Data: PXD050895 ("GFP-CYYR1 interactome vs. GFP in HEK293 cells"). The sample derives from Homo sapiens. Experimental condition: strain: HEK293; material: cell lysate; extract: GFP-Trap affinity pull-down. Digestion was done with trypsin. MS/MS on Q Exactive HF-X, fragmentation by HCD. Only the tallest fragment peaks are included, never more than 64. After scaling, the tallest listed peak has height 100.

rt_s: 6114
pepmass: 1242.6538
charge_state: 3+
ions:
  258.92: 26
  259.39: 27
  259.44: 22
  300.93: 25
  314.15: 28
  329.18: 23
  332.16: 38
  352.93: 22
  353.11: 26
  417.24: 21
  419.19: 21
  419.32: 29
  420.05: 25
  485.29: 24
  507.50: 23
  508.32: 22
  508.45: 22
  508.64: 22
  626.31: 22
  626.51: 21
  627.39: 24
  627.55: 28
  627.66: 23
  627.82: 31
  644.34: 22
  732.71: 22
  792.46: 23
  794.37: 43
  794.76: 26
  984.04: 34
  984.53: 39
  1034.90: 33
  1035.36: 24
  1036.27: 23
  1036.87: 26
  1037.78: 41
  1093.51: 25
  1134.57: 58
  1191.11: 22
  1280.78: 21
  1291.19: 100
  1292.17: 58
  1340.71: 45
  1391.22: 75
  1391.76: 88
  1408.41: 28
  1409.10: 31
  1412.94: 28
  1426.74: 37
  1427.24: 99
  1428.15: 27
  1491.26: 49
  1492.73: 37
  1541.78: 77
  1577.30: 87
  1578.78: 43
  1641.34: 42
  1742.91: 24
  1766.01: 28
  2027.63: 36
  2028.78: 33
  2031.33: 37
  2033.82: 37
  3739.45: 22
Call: LMSLQATEATVVTLGEDNLIIREEQVPMELVQR, high
Modified residues: none
Elemental formula: C160H273N43O54S2
Mass error: +0.4 ppm
Explained intensity: 37%
Bond coverage: 13 of 32
Observed mass: 3724.940 Da
Labelled peaks: 314.15: b3-H2O, 329.18: int(SLQ), 332.16: b3, 644.34: b6, 984.04: y16 2+, 1134.57: y19 2+, 1191.11: y20 2+, 1291.19: y22 2+, 1340.71: y23 2+, 1391.22: y24 2+, 1426.74: y25 2+, 1427.24: y25 2+ M+1, 1491.26: y26 2+, 1541.78: b28 2+, 1577.30: y28 2+, 1641.34: y29 2+